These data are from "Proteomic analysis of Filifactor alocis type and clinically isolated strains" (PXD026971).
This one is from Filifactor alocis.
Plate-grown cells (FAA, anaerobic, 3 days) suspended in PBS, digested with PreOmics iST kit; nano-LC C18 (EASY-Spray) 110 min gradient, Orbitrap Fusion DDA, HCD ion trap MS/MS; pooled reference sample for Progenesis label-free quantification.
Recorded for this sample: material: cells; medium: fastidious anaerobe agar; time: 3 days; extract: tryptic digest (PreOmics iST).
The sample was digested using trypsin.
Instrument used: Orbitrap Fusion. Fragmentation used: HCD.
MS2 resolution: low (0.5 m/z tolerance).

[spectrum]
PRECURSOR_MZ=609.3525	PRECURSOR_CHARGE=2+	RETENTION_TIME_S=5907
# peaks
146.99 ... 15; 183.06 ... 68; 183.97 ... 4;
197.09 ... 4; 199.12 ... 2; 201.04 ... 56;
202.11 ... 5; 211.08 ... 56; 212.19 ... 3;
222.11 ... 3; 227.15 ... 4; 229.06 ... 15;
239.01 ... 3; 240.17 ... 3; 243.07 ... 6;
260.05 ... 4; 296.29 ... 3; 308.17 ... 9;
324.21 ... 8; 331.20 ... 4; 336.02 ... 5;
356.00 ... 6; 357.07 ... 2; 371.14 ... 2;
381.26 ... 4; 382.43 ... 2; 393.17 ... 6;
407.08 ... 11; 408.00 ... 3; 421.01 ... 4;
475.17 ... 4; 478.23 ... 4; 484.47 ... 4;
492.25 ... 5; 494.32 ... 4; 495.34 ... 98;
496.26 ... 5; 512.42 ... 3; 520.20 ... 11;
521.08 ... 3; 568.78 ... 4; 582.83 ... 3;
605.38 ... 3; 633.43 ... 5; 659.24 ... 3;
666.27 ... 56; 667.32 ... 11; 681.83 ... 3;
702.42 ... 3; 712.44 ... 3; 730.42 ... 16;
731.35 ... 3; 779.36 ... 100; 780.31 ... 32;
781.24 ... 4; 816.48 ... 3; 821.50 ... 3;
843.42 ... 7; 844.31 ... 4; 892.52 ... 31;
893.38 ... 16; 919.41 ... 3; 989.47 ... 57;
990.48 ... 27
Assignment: EVPLLGMFAIK
Confidence: confident, 99%
Molecular formula: C58H96N12O14S
Precursor mass error: +1.2 ppm
Explained intensity: 70%
Organism: Filifactor alocis
Precursor neutral mass: 1216.690 Da
Stretches of unproven order: E1-V2, G6-M7
Peak assignments: 779.36 [y7] | 495.34 [y9++] | 989.47 [y9] | 211.08 [b2-H2O] | 666.27 [y6] | 201.04 [a2] | 780.31 [y7 iso1] | 892.52 [y8] | 990.48 [y9 iso1] | 893.38 [y8 iso1] | 229.06 [b2] | 146.99 [y1] | 667.32 [y6 iso1] | 308.17 [b3-H2O] | 243.07 [y2-NH3] | 260.05 [y2] | 331.20 [y3] | 478.23 [y4]